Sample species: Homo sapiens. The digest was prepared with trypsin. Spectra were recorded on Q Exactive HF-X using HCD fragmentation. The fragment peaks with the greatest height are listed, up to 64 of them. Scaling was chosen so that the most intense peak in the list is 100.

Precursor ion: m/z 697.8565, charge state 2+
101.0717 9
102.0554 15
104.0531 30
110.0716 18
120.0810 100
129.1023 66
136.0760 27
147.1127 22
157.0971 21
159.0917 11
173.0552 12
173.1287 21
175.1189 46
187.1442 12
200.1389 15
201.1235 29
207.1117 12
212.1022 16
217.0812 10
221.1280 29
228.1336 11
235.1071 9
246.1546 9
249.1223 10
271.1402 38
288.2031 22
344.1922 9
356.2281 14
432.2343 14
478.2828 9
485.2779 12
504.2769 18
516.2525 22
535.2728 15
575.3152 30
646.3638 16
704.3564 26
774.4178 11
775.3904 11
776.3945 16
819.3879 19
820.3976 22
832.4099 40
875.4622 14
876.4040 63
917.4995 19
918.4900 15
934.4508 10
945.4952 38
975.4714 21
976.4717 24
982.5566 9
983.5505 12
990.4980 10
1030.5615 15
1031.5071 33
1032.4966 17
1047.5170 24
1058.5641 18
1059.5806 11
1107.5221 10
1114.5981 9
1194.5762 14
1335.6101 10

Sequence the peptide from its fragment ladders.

Neutral mass 1393.698 Da (precursor m/z 697.8565, 2+).

Here is the y series, read from the C-terminus and starting from water plus a proton (19.018):
y1 175.1189: +156.1011 = R
y2 246.1546: +71.0357 = A
y3 432.2343: +186.0797 = W
y5 646.3638: +214.1295 = a mass that would fit L/I + T
y6 774.4178: +128.0540 = Q
y7 875.4622: +101.0444 = T
y8 990.4980: +115.0358 = D
y9 1047.5170: +57.0190 = G
y10 1194.5762: +147.0592 = F
From the last y ion to the whole peptide (MH+): 200.13 = a mass that would fit L/I + S, or T + V

The steps fix [gap 200.13]FGDTQ[gap 214.1295]WAR, where a mass stands for residues that they leave open.

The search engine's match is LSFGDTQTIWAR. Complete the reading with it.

Gap 200.13 -> LS (200.116)
Gap 214.1295 -> TI (214.132)
The whole peptide comes to 1393.699 Da, against 1393.698 measured.

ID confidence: 99%
Matched peaks: 101.0717 imm. Q, 120.0810 imm. F, 159.0917 imm. W, 173.1287 a2, 175.1189 y1, 201.1235 b2, 246.1546 y2, 432.2343 y3, 646.3638 y5, 774.4178 y6, 875.4622 y7, 990.4980 y8, 1047.5170 y9, 1194.5762 y10
Probably co-isolated: RVWFADGILPNGEVADTTK, 3+, precursor 697.03. Ions: 147.1127 y1, 535.2728 y5, 775.3904 b6, 820.3976 y8, 832.4099 b7, 945.4952 b8